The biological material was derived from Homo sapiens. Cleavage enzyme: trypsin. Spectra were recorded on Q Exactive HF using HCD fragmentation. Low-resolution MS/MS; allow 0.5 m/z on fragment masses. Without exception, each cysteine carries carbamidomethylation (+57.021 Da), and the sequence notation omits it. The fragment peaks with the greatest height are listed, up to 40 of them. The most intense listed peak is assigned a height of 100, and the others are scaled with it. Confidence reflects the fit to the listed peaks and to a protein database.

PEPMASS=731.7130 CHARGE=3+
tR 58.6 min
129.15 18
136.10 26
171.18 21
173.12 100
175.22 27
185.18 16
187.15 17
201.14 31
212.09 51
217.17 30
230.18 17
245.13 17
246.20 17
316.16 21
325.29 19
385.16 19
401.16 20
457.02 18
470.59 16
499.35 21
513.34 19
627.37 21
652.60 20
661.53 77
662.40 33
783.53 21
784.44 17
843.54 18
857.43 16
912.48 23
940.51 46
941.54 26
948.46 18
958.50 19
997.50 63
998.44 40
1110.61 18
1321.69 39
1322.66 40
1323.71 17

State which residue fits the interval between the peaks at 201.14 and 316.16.
Gap of 115.02 observed, consistent with residue mass 115.03 for aspartate (D).

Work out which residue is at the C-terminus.
R = arginine.

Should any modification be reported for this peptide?
Negative.

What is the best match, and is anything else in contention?
SLDNPTPFPNLGPSENPLKR
How sure: 0.99

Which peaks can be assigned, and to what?
175.22 y1 +R, 513.34 y4 +PLK, 627.37 y5 +N, 843.54 y7 +SE, 940.51 y8 +P, 997.50 y9 +G, 499.35 y9++, 1110.61 y10 +L, 1321.69 y12 +PN, 661.53 y12++, 783.53 y14++ +PF, 201.14 b2 +SL, 316.16 b3 +D, 652.60 y12-H2O++, 173.12 a2, 941.54 y8 M+1, 998.44 y9 M+1

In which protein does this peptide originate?
Interferon regulatory factor 3 (IRF3, Q14653), residues 175 to 194.

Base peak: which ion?
It is a2 at m/z 173.12: the first 2 residues (SL), charge 1+, minus CO.

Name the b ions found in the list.
b2 and b3.

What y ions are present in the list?
y1, y4, y5, y7, y8, y9, y10, y12 and y14.